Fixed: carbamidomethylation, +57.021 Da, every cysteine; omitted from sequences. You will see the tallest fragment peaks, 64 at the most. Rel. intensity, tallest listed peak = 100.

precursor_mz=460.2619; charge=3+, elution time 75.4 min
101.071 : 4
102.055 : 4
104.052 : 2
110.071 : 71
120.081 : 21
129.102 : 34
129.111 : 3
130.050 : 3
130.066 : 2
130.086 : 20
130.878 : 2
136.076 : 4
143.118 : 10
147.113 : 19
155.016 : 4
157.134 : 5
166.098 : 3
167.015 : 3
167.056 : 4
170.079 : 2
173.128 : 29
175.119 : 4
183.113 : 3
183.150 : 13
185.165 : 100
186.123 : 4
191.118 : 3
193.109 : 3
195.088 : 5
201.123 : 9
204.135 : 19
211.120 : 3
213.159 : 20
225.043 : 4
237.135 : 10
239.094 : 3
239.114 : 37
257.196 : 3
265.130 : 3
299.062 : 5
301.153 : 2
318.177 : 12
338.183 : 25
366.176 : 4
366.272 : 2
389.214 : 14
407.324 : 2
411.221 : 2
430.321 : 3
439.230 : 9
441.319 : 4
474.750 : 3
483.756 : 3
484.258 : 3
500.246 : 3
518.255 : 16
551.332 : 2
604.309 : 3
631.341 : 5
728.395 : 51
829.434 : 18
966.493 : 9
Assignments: y1 +K = 147.113 | y2 +G = 204.135 | y3 +N = 318.177 | y4 +A = 389.214 | y5 +E = 518.255 | y6 +I = 631.341 | y7 +P = 728.395 | y8 +T = 829.434 | y9 +H = 966.493 | y9^2 = 483.756 | b2 +LV = 213.159 | y1-H2O = 129.102 | y1-NH3 = 130.086 | y2-H2O = 186.123 | y3-NH3 = 301.153 | y5-H2O = 500.246 | y9-H2O^2 = 474.750 | a2 = 185.165 | int(VT-CO) = 173.128 | int(VT-H2O) = 183.113 | int(VT) = 201.123 | int(HT-CO) = 211.120 | int(VH) = 237.135 | int(HT) = 239.114 | int(TVH) = 338.183 | int(PIEA) = 411.221 | int(TVHT) = 439.230 | immonium E = 102.055 | immonium H = 110.071 | y9^2 M+1 = 484.258
Top hit: LVTVHTPIEANGK
Estimated confidence: secure
Alternative assignments: none in contention
Modifications: none | Elemental formula: C61H103N17O19 | Bond coverage: 10 of 12 | Source protein: Urease subunit alpha (ureA, P14916) | Species: Helicobacter pylori | Residues the ladder does not order: L1-V2, T3-V4

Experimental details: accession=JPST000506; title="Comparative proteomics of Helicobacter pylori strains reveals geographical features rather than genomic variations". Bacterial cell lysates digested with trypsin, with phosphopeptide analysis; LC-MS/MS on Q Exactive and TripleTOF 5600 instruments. Recorded for this sample: organism: Helicobacter pylori. Digest: trypsin.